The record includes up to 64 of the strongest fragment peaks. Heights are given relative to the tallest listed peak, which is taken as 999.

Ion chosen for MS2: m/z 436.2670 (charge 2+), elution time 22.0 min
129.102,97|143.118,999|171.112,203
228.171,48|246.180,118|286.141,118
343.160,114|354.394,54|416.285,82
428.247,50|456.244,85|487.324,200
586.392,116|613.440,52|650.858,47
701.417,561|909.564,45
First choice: GIDVAGIVK 0.99
Calculated mass: 870.5175 Da
Matched intensity: 93%
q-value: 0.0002
Protein: GGGtGRT protein (CPZ25_016665, A0A4V1GMD3)
Residues: 37-45
Organism: Eubacterium maltosivorans
Observed mass: 870.519 Da
Peak labels: {"y2": 246.180, "y4": 416.285, "y5": 487.324, "y6": 586.392, "y7": 701.417, "b2": 171.112, "b3": 286.141, "b5": 456.244, "y1-H2O": 129.102, "y2-H2O": 228.171, "a2": 143.118, "a5": 428.247, "internal DVAG": 343.160}

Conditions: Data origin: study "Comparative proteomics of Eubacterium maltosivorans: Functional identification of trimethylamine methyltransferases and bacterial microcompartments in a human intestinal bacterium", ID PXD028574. The biological material was derived from Eubacterium maltosivorans. Digested with trypsin. The measurements used Orbitrap Exploris 480 as the mass spectrometer and HCD for fragmentation.